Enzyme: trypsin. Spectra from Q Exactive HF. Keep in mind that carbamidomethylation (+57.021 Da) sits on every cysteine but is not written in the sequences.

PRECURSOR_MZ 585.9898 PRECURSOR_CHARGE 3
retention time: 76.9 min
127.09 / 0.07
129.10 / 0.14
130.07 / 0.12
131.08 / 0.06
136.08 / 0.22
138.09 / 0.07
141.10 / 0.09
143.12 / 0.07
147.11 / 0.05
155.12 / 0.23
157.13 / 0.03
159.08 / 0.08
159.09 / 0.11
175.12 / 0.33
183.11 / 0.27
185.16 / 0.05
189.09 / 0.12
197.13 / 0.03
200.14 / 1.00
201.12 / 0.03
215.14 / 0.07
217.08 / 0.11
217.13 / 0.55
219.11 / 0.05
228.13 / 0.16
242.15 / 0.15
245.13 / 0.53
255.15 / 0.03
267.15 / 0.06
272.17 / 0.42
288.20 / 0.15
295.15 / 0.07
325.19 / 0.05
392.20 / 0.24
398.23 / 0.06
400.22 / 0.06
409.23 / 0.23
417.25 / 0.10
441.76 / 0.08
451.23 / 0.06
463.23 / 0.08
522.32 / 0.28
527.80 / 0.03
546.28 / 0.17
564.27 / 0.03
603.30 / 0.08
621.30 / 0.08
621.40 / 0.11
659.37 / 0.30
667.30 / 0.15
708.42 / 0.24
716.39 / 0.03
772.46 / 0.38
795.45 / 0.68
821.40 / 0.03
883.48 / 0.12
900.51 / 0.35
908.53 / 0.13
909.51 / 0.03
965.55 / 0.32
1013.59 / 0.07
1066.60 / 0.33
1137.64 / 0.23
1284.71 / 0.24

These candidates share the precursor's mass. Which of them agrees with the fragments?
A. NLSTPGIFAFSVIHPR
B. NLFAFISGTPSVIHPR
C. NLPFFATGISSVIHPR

Option C, NLPFFATGISSVIHPR.

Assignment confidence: very high, 99%
Ions assigned: 175.12 y(1) +R | 272.17 y(2) +P | 409.23 y(3) +H | 522.32 y(4) +I | 708.42 y(6) +SV | 795.45 y(7) +S | 398.23 y(7) 2+ | 908.53 y(8) +I | 965.55 y(9) +G | 1066.60 y(10) +T | 1137.64 y(11) +A | 1284.71 y(12) +F | 716.39 y(13) 2+ +F | 228.13 b(2) +NL | 325.19 b(3) +P | 255.15 y(2)-NH3 | 200.14 a(2) | 131.08 int. TG-CO | 159.08 int. TG | 183.11 int. IS-H2O | 201.12 int. IS | 217.13 int. PF-CO | 219.11 int. FA | 245.13 int. PF | 267.15 int. FF-CO | 295.15 int. FF | 392.20 int. PFF | 463.23 int. PFFA